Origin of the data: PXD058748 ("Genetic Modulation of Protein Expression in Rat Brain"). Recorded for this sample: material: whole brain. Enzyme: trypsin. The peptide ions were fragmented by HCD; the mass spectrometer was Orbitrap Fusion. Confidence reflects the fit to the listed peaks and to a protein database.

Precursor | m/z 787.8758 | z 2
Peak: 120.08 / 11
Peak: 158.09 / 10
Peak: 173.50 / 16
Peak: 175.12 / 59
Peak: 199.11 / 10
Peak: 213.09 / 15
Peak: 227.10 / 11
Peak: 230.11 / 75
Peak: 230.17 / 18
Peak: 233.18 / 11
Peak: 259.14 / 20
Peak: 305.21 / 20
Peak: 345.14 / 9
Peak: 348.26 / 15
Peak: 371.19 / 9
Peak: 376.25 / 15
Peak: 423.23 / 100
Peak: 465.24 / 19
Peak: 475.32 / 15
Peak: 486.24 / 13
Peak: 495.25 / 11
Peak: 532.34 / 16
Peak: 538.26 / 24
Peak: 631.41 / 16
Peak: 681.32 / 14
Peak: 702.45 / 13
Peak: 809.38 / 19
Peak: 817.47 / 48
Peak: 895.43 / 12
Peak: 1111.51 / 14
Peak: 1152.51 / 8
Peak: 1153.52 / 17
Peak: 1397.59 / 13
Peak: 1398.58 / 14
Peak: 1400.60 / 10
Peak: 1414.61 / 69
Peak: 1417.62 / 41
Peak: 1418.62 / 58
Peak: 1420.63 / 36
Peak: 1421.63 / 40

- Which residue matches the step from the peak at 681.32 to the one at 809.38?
  The gap amounts to 128.06; the matching residue is glutamine (Q) at residue mass 128.06.

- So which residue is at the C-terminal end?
  R, arginine.

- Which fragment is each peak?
  y1 = 175.12; y3 = 423.23; y4 = 538.26; b1 = 465.24; b3 = 681.32; b4 = 809.38; b7 = 1152.51; y1-NH3 = 158.09; y2-NH3 = 259.14; int(SEQ) = 345.14; imm. F = 120.08; tag ion = 305.21

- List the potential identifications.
  (tmtpro)-C(cam)SEQVEDFTR (0.99)

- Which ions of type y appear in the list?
  y1, y3 and y4.

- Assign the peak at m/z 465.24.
  The peak at m/z 465.24 comes from b1, that is, the first residue (C), charge 1+.